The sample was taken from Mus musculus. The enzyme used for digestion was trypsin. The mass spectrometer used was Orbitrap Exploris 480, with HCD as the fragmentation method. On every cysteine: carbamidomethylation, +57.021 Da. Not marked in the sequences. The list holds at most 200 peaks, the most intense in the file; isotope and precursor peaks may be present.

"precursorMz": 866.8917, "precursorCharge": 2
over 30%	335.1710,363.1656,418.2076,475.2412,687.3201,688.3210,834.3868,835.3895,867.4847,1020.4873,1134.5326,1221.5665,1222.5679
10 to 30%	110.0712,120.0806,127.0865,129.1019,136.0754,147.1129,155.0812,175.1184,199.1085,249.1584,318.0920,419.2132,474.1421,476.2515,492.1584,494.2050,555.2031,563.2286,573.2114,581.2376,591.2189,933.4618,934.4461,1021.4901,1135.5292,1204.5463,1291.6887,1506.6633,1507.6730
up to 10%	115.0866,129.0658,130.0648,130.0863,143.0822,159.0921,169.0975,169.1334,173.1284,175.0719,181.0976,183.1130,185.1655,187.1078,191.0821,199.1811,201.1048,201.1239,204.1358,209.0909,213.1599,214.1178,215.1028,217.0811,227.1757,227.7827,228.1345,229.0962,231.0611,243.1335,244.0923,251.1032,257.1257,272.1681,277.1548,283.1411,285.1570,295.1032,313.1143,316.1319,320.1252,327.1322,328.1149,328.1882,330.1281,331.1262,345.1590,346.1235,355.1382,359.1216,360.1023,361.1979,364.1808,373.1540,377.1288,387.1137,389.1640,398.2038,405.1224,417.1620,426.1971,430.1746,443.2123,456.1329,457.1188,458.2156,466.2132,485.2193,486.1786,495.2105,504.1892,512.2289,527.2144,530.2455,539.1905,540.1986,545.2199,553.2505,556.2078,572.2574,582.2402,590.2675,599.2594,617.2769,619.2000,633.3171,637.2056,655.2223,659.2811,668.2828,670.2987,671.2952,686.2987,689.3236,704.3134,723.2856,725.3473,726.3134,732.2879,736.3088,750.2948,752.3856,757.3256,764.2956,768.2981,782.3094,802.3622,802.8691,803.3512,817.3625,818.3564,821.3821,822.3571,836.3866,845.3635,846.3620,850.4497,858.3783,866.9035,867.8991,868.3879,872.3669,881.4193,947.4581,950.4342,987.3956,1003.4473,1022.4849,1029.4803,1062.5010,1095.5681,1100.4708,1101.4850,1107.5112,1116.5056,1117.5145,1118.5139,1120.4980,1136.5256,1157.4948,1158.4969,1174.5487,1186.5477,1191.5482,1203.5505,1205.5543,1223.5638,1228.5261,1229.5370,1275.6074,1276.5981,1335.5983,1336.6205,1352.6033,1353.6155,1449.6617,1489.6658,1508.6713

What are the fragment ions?
y1 (175.1184) | y2 (361.1979) | y3 (475.2412) | y4 (590.2675) | y5 (687.3201) | y6 (834.3868) | y7 (933.4618) | y8 (1020.4873) | y9 (1134.5326) | y10 (1221.5665) | y11 (1352.6033) | y12 (1449.6617) | y13 (1506.6633) | y14++ (802.3622) | y3-NH3 (458.2156) | y4-H2O (572.2574) | y5-NH3 (670.2987) | y6-NH3 (817.3625) | y9-NH3 (1117.5145) | y10-H2O (1203.5505) | y10-NH3 (1204.5463) | y13-NH3 (1489.6658) | b2-H2O (209.0909) | b4-H2O (363.1656) | b5-H2O (494.2050) | b6-H2O (581.2376) | b8-H2O (782.3094) | a2 (199.1085) | prec-NH3++ (858.3783) | int PG-CO (127.0865) | int PG (155.0812) | int SV-H2O (169.0975) | int SV (187.1078) | int PMS (316.1319) | int PDN (327.1322) | int GPMS (373.1540) | int PMSN (430.1746) | Imm-F (120.0806) | Imm-W (159.0921) | b5-H2O isotope (495.2105) | b6-H2O isotope (582.2402) | y5 isotope (688.3210) | y5 2nd isotope (689.3236) | y14++ isotope (802.8691) | y6 isotope (835.3895) | y6 2nd isotope (836.3866) | y8 isotope (1021.4901) | y8 2nd isotope (1022.4849) | y9-NH3 isotope (1118.5139) | y9 isotope (1135.5292) | y9 2nd isotope (1136.5256) | y10-NH3 isotope (1205.5543) | y10 isotope (1222.5679) | y10 2nd isotope (1223.5638) | y11 isotope (1353.6155) | y13 isotope (1507.6730) | y13 2nd isotope (1508.6713)

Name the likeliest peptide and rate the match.
EPGPMSNSVFPDNWR, 99%

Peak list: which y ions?
y1, y2, y3, y4, y5, y6, y7, y8, y9, y10, y11, y12, y13 and y14.

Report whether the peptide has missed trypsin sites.
Missed cleavages: none.